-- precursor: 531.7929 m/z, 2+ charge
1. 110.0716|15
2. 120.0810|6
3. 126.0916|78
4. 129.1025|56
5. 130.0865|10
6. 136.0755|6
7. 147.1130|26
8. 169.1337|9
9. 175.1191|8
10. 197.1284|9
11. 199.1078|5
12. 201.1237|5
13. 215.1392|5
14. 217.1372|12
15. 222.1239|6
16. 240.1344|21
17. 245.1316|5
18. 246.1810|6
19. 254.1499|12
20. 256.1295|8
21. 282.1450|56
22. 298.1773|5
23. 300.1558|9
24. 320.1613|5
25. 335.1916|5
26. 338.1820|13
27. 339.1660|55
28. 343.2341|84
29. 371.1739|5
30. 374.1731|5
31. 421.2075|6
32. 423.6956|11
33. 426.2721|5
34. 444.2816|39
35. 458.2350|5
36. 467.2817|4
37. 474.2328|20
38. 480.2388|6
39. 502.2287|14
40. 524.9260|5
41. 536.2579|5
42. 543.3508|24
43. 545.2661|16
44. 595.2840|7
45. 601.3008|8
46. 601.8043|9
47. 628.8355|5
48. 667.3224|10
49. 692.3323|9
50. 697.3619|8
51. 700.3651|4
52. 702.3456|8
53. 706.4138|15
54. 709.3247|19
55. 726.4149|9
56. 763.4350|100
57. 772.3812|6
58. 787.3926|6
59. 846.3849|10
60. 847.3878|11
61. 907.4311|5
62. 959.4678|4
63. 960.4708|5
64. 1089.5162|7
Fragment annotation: 147.1130 y1; 246.1810 y2; 343.2341 y3; 444.2816 y4; 543.3508 y5; 706.4138 y6; 763.4350 y7; 300.1558 b2; 129.1025 y1-H2O; 130.0865 y1-NH3; 426.2721 y4-H2O; 282.1450 b2-H2O; 339.1660 b3-H2O; 502.2287 b4-H2O; 601.3008 b5-H2O; 702.3456 b6-H2O; 169.1337 int. PV-CO; 197.1284 int. PV; 199.1078 int. TP; 201.1237 int. VT; 298.1773 int. VTP; 320.1613 int. GYV; 421.2075 int. GYVT; 136.0755 immonium Y
Possible identities: {"(+42.01)-EKGYVTPVK": "very high"}
PTMs: acetylation on the N-terminus
Molecular formula: C49H79N11O15
Calculated mass: 1061.5757 Da
Error: -4.2 ppm
Matched intensity: 58%
Bond coverage: 7 of 8
Precursor neutral mass: 1061.571 Da
Residues the ladder does not order: E1-K2

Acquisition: The sample analysed here came from Homo sapiens. enzyme=trypsin. Fragmentation by HCD.